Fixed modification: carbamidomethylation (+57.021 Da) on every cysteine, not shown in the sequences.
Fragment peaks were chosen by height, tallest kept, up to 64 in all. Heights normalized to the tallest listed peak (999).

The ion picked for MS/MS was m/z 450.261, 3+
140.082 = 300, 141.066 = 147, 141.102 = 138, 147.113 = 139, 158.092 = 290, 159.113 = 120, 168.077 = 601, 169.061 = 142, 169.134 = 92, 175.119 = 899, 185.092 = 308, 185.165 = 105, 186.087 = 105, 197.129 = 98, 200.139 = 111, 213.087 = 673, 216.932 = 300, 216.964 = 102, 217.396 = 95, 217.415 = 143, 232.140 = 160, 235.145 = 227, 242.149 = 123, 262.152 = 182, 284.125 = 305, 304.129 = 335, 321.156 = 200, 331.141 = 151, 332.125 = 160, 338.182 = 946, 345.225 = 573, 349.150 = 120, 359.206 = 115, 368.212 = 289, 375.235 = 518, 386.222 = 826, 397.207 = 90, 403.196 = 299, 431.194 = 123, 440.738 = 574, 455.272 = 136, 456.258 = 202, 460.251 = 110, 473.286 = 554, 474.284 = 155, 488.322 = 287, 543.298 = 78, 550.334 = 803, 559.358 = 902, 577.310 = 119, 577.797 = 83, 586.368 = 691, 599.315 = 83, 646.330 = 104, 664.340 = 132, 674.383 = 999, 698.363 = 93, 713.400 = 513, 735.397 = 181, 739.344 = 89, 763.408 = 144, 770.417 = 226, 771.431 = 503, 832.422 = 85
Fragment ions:
- y1 +R, 175.119
- y2 +G, 232.140
- y3 +L, 345.225
- y4 +Q, 473.286
- y5 +L, 586.368
- b4, 577.310
- b5 +S, 664.340
- b6 +V, 763.408
- y1-NH3, 158.092
- y4-H2O, 455.272
- y4-NH3, 456.258
- b5-H2O, 646.330
Top hit: RKYESVLQLGR
Estimated probability: 0.99
PTMs: none
Elemental formula: C59H101N19O17
Matched intensity: 22%
Bond coverage: 7 of 10
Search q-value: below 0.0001
Source protein: Arfaptin-2 (ARFIP2, Q3ZCL5)
Residues the ladder does not order: R1-E4

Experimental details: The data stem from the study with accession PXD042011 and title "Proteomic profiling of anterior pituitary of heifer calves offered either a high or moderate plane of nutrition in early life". Material from Bos taurus was analysed. Sample details: material: anterior pituitary; time: 21 weeks of age. The digest was prepared with trypsin. Acquisition details: instrument Q Exactive HF, fragmentation HCD.